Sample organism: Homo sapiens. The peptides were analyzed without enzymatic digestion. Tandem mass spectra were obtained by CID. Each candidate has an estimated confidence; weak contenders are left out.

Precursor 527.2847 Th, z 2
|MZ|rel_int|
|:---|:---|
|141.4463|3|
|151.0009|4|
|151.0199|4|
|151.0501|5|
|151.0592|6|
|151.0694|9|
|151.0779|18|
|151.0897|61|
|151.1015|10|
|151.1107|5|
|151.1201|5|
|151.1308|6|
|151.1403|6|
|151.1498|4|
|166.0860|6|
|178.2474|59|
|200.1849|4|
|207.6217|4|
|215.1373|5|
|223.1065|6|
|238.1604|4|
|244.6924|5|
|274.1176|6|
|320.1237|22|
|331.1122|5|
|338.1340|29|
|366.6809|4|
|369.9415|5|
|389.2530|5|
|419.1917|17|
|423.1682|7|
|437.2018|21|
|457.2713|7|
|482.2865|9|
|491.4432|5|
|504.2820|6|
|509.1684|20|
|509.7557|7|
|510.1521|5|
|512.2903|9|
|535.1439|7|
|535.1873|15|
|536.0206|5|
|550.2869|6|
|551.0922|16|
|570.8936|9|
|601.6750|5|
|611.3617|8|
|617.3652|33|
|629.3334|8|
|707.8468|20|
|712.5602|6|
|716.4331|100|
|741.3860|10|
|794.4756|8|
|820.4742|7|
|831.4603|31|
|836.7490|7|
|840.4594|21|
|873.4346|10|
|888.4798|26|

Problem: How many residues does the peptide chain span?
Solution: Its length is 9 residues.

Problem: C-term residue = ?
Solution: Phenylalanine [F].

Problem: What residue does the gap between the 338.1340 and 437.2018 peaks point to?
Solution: The difference is 99.0678, which corresponds to valine (V), residue mass 99.0684.

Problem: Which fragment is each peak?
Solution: {"y1": 166.0860, "y2": 223.1065, "y3": 338.1340, "y4": 437.2018, "y5": 550.2869, "b3": 389.2530, "b4": 504.2820, "b5": 617.3652, "b6": 716.4331, "b7": 831.4603, "b8": 888.4798, "y3-H2O": 320.1237, "y4-H2O": 419.1917}

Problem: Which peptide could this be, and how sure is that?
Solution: KLFDLVDGF [99%]

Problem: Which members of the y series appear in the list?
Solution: y1, y2, y3, y4 and y5.

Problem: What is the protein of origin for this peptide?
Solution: Neurofibromin (NF1, P21359), residues 248 to 256.